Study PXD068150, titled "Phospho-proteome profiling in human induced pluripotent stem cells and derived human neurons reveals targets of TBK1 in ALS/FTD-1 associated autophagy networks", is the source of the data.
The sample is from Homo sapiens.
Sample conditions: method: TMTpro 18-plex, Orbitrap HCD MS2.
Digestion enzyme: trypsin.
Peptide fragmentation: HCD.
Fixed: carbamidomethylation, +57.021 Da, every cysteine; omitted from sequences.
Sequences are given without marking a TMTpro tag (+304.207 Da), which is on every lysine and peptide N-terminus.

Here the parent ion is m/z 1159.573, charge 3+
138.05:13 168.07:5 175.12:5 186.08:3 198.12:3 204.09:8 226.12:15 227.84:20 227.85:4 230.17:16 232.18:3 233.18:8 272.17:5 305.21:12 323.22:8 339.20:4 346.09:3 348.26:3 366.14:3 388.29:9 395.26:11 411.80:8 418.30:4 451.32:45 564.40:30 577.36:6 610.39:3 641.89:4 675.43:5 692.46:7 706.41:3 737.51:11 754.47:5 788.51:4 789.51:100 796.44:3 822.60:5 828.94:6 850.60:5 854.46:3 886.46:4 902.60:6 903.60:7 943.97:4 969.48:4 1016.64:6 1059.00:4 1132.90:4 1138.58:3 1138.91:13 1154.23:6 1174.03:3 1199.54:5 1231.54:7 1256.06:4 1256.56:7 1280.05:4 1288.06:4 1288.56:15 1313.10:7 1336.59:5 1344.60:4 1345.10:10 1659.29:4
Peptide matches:
1. KIM[Oxidation]GVEEEDDDDDDDDNLPQLK (0.99)
Mods: oxidation on M3
Chemical formula: C127[13C]21H237N29[15N]6O57S
Bond coverage: 11 of 21
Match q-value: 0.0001
Protein match: Ankyrin repeat domain-containing protein 40 (ANKRD40, Q6AI12)
Residues: 91-112
Taxon: Homo sapiens
Neutral mass: 3475.697 Da
Stretches of unproven order: M3-V5, E8-D16
Peak identities: {"198.12": "internal-PQ-CO", "226.12": "internal-PQ", "305.21": "tag ion", "339.20": "internal-LPQ", "346.09": "internal-DDD", "395.26": "y4++", "451.32": "y1", "564.40": "y2", "577.36": "b5++", "641.89": "b6++", "675.43": "y3-NH3", "692.46": "y3", "706.41": "b7++", "737.51": "b1", "789.51": "y4", "822.60": "a2", "850.60": "b2", "902.60": "y5", "903.60": "y5 isotope", "1016.64": "y6", "1231.54": "y19-H2O++", "1288.06": "b17++", "1344.60": "b18++", "1345.10": "b18++ isotope"}